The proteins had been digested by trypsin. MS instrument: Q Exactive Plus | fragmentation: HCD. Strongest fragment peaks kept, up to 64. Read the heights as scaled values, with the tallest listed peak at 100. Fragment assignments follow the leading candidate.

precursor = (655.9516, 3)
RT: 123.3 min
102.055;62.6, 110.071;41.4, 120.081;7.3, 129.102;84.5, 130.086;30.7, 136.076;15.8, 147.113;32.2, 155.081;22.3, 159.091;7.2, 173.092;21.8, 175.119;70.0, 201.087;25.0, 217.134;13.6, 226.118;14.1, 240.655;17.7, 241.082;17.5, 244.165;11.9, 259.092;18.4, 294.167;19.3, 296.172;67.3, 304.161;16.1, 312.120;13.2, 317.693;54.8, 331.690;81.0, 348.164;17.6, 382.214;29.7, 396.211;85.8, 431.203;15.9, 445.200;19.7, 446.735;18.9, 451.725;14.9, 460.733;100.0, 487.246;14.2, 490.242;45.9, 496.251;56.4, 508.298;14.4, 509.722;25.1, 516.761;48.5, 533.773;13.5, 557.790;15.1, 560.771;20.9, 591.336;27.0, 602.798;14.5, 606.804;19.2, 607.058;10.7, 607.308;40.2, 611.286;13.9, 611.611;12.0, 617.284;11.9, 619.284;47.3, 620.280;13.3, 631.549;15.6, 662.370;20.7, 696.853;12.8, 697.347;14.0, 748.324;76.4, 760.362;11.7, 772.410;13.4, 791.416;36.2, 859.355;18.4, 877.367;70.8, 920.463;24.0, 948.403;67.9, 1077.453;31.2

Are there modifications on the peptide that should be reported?
Yes. Mods: phosphorylation on T5.

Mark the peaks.
460.733 → b_8-H3PO4^2
396.211 → b_7-H3PO4^2
331.690 → b_6-H3PO4^2
748.324 → y_5
877.367 → y_6
175.119 → y_1
948.403 → y_7
296.172 → b_5-H3PO4^2
102.055 → immonium E
496.251 → b_9-H3PO4^2
619.284 → y_4
490.242 → y_3
110.071 → immonium H
791.416 → b_7-H3PO4
1077.453 → y_8
591.336 → b_5-H3PO4
509.722 → b_8^2
201.087 → internal-AE
920.463 → b_8-H3PO4
173.092 → internal-AE-CO
560.771 → b_10-H3PO4^2
662.370 → b_6-H3PO4
445.200 → b_7^2
294.167 → b_2
259.092 → internal-EE
859.355 → y_6-H2O
241.082 → internal-EE-H2O
304.161 → y_2
508.298 → b_4
760.362 → b_6
159.091 → immonium W

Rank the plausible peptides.
HRTLT(+79.97)AEEAEEEWER
Estimated confidence: strong, 90%
Runners-up: HRT(+79.97)LTAEEAEEEWER [very weak, 5%]

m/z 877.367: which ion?
Identity of m/z 877.367: y_6 - the last 6 residues (EEEWER), charge 1+.

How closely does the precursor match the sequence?
Since the calculated m/z is 655.9495, the error works out to +3.3 ppm.

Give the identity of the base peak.
m/z 460.733, ion b_8-H3PO4^2, the first 8 residues (HRTLTAEE), charge 2+ after loss of phosphoric acid.

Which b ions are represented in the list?
b2, b4, b6, b7 and b8.